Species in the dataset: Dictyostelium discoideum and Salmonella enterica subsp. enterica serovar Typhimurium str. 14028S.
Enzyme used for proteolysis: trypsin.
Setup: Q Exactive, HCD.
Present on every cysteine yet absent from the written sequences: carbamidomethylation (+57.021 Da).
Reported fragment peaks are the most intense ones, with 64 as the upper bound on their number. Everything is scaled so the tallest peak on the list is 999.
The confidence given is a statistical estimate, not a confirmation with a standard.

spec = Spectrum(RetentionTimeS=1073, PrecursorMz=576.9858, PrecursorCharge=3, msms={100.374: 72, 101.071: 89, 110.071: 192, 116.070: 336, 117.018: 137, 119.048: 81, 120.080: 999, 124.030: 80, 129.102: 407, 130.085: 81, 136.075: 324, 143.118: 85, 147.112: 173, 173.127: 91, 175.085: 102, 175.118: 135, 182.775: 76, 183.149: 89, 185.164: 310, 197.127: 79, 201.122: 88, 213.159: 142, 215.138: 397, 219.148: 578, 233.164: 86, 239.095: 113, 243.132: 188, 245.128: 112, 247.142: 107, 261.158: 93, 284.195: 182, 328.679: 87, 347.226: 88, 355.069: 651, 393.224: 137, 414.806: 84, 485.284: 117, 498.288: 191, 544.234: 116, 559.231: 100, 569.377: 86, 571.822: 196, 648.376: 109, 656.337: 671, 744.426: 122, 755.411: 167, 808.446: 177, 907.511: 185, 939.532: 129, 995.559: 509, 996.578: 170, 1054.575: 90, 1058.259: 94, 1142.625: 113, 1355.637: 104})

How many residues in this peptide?
Its length is 15 residues.

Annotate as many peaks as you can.
m/z 110.07: imm(H)
m/z 120.08: imm(F)
m/z 175.12: y1
m/z 215.14: a2
m/z 243.13: b2
m/z 393.22: y6^2+
m/z 498.29: y8^2+
m/z 571.82: y9^2+
m/z 648.38: y5
m/z 995.56: y8
m/z 1142.63: y9

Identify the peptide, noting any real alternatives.
IEGSSIFPIHNVFIR
Chance of being right: 0.99

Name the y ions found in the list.
y1, y5, y6, y8 and y9.

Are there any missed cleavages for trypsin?
No.